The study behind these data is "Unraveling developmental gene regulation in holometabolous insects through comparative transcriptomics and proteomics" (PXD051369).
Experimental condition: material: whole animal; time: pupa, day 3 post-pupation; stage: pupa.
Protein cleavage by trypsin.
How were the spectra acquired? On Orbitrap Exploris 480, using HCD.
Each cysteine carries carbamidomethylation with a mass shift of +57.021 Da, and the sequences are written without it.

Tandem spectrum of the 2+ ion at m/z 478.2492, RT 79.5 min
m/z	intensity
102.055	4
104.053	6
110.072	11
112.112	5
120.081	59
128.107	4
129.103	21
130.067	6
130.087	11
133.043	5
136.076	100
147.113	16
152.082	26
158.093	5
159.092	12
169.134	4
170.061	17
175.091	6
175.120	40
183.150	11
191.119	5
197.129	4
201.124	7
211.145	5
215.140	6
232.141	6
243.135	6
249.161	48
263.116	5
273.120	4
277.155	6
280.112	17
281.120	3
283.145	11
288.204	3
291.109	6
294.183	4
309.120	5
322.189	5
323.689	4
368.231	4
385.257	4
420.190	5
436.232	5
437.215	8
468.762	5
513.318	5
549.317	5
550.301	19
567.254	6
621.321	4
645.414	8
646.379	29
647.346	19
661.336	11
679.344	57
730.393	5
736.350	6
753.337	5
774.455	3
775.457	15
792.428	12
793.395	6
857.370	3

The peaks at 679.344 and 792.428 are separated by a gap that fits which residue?
Gap 113.084: leucine or isoleucine (L/I), residue mass 113.084.

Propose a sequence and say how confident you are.
YIELFDR, 99%

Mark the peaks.
136.08 → imm. Y
120.08 → imm. F
679.34 → y5
249.16 → a2
175.12 → y1
550.30 → y4
792.43 → y6
661.34 → y5-H2O
437.22 → y3
277.16 → b2
215.14 → int IE-CO
243.14 → int IE
158.09 → y1-NH3
420.19 → y3-NH3
102.06 → imm. E
273.12 → y2-NH3

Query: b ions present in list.
b2.